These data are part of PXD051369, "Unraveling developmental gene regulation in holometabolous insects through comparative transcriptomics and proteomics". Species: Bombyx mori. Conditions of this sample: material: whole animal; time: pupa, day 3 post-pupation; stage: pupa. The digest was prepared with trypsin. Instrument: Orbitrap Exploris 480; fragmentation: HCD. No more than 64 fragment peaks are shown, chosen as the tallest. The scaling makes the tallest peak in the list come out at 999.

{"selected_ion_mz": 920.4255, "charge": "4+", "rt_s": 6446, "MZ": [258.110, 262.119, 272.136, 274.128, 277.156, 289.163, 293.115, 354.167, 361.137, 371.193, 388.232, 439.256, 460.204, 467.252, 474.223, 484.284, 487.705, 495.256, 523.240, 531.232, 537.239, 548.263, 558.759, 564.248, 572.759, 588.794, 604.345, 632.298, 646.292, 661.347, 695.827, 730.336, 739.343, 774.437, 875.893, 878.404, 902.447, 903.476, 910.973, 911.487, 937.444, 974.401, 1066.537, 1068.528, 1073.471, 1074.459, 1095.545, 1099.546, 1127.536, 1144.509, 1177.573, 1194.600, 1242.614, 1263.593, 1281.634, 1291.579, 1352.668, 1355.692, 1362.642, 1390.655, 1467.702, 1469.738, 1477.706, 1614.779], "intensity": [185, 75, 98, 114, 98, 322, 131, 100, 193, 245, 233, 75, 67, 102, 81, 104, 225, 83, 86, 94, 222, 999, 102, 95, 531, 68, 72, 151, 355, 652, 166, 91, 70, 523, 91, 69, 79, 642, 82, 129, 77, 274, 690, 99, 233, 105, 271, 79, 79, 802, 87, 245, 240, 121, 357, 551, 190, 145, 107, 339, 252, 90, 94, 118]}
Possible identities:
1) C(cam)LQEDRGDVAFVSSADLSNFDASQYELLC(cam)VNR (99%)
PTMs: carbamidomethylation on C1 and carbamidomethylation on C29 | Molecular formula: C155H240N44O56S2 | Calculated monoisotopic mass: 3677.6726 Da | Precursor mass error: +0.1 ppm | Explained intensity: 76% | Bonds covered: 18 of 31 | Neutral mass: 3677.673 Da | Order not shown by the fragments: C1-D8, S14-D16, L17-F20, N31-R32
Fragment ions: 289.163 y2, 388.232 y3, 548.263 y4, 661.347 y5, 774.437 y6, 903.476 y7, 1066.537 y8, 1194.600 y9, 1281.634 y10, 1352.668 y11, 1467.702 y12, 974.401 b8, 487.705 b8++, 1073.471 b9, 537.239 b9++, 1144.509 b10, 572.759 b10++, 1291.579 b11, 646.292 b11++, 1390.655 b12, 695.827 b12++, 739.343 b13++, 875.893 b16++, 272.136 y2-NH3, 1177.573 y9-NH3, 588.794 y9-H2O++, 564.248 b10-NH3++, 730.336 b13-H2O++, 258.110 int(QE), 262.119 int(NF), 293.115 int(YE), 361.137 int(SSAD), 371.193 int(LQE)